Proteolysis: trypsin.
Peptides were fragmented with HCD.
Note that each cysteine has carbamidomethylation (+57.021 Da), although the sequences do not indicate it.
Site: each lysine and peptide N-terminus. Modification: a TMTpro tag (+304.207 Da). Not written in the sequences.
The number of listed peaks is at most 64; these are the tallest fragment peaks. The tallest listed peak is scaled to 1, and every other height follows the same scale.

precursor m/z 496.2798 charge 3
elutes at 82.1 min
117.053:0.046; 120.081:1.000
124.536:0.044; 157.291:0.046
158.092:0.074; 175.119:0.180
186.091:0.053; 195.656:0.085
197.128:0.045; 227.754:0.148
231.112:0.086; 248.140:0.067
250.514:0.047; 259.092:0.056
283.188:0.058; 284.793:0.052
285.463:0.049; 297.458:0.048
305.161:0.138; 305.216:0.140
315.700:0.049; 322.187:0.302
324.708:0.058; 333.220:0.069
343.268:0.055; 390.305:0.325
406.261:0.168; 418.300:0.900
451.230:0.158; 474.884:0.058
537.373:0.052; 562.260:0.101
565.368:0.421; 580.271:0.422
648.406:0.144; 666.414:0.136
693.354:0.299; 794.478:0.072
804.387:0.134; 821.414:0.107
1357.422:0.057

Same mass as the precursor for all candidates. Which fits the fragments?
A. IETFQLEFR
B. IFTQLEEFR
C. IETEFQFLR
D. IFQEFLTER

IFTQLEEFR (B).

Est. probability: 0.99
Fragment annotation: 120.081 (immonium F), 158.092 (y1-NH3), 175.119 (y1), 259.092 (int EE), 305.161 (y2-NH3), 305.216 (whole tag), 322.187 (y2), 390.305 (a1), 418.300 (b1), 451.230 (y3), 537.373 (a2), 562.260 (y4-H2O), 565.368 (b2), 580.271 (y4), 648.406 (b3-H2O), 666.414 (b3), 693.354 (y5), 794.478 (b4), 804.387 (y6-NH3), 821.414 (y6)